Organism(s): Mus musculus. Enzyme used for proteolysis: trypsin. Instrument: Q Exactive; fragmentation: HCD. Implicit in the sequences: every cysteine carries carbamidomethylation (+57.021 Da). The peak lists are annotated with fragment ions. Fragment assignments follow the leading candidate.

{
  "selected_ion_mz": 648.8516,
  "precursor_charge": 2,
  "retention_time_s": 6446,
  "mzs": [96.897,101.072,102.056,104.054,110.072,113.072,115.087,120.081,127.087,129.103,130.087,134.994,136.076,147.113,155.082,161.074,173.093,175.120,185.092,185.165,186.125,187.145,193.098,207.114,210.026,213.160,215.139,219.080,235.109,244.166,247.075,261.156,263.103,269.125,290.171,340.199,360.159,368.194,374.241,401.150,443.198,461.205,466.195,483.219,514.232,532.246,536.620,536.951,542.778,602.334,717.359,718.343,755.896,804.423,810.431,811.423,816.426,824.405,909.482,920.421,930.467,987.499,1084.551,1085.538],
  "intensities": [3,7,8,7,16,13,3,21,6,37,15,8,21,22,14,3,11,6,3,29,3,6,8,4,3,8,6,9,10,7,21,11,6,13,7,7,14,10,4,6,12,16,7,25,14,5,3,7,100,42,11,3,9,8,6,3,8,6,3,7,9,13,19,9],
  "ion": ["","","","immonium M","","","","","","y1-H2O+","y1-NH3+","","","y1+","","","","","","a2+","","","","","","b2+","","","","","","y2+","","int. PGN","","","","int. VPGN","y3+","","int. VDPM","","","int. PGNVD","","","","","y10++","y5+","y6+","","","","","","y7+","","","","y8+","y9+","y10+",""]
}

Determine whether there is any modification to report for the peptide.
No reportable modification.

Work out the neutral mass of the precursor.
Computed: 1295.689 Da. Method: (m/z − 1.00728) × 2.

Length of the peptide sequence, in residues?
Number of residues: 12.

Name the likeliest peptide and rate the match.
LVPGNVDPMLNK
Assignment confidence: almost certain
Could also be: -

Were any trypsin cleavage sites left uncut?
Zero missed sites.

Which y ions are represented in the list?
y1, y2, y3, y5, y6, y7, y8, y9 and y10.

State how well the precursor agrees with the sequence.
The calculated m/z equals 648.8527; accordingly, the error equals -1.6 ppm.

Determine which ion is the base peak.
The peak at m/z 542.778 is y10++: the last 10 residues (PGNVDPMLNK), charge 2+.